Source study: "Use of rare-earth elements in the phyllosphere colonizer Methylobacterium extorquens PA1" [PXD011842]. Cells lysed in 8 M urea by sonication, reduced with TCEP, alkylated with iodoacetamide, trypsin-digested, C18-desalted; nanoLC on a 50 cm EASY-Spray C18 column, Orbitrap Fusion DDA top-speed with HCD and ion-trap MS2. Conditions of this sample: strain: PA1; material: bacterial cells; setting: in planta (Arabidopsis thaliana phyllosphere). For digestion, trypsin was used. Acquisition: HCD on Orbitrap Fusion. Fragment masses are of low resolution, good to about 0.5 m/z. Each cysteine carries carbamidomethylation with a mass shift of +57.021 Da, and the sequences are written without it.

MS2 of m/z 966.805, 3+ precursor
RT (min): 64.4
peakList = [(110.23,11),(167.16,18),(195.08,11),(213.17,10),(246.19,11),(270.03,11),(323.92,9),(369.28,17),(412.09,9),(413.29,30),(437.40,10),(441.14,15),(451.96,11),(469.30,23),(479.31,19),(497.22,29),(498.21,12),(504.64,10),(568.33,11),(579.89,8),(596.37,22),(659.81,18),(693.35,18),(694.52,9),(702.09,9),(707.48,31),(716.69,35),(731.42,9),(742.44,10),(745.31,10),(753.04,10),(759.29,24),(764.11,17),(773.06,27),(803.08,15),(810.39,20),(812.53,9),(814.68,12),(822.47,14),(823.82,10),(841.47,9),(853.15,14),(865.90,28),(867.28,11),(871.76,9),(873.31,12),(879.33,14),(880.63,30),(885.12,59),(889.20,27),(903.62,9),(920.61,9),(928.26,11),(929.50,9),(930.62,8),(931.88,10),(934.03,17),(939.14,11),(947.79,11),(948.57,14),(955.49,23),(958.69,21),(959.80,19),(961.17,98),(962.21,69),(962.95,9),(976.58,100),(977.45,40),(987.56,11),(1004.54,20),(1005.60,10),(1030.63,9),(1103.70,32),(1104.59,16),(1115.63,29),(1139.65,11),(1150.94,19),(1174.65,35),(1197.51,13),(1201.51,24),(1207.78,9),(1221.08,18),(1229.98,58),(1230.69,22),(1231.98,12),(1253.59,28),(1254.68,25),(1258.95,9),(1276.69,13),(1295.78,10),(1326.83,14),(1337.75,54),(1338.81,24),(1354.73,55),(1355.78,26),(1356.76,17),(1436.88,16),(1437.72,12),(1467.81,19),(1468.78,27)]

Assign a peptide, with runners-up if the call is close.
1) VFGHGTAGLFGYSHLTGGYPGGQAEYVR 0.99

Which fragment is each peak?
imm(H) 110.23, y3 437.40, b4 441.14, b14-18^2 707.48, b14^2 716.69, b15-18^2 764.11, b15^2 773.06, y15^2 803.08, y7 822.47, b16^2 823.82, b18^2 880.63, y26^3 885.12, y17^2 928.26, p-18^3 961.17, y9 976.58, y9+i 977.45, b10 987.56, y10 1139.65, y22^2 1150.94, y23^2 1201.51, b12 1207.78, y24^2 1229.98, b25^2 1231.98, y12 1253.59, y12+i 1254.68, b13-18 1276.69, y26^2 1326.83, y13-17 1337.75, y13-17+i 1338.81, y13 1354.73, y13+i 1355.78, y14 1467.81

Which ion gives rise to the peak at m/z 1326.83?
The identity of the m/z 1326.83 peak is y26^2: the last 26 residues (GHGTAGLFGYSHLTGGYPGGQAEYVR), charge 2+.

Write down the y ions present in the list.
y3, y7, y9, y10, y12, y13, y14, y15, y17, y22, y23, y24 and y26.

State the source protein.
Putative zink-containing alcohol dehydrogenase (TK0001_3566, A0A2N9AS35), residues 118 to 145.

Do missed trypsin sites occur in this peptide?
No.